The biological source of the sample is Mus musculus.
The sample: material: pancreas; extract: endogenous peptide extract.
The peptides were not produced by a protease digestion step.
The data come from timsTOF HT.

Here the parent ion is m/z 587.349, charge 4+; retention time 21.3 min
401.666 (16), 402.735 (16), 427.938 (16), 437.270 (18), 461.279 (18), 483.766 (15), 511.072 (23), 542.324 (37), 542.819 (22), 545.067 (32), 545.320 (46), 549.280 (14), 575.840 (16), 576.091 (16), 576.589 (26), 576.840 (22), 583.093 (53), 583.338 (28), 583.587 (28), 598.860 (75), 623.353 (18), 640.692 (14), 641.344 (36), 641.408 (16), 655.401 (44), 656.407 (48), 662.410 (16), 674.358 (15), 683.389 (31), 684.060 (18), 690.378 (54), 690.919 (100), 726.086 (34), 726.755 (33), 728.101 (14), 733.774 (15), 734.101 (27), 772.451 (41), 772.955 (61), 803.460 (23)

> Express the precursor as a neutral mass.
2345.367 Da, found by subtracting 1.00728 from the m/z and multiplying the difference by 4.

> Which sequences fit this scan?
GIKKKGERADLIAYLKKATNE [90%]

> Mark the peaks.
| m/z | ion |
|---|---|
| 437.270 | b12+++ |
| 461.279 | internal LIAY |
| 483.766 | y8++ |
| 598.860 | b11++ |
| 640.692 | y17+++ |
| 655.401 | b12++ |
| 683.389 | y18+++ |
| 690.378 | y6 |
| 690.919 | b13++ |
| 726.086 | y19+++ |
| 733.774 | b20+++ |
| 772.451 | b14++ |
| 772.955 | b14++ 13C |
| 803.460 | y7 |

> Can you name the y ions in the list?
y6, y7, y8, y17, y18 and y19.

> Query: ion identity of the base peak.
The identity of the m/z 690.919 peak is b13++: the first 13 residues (GIKKKGERADLIA), charge 2+.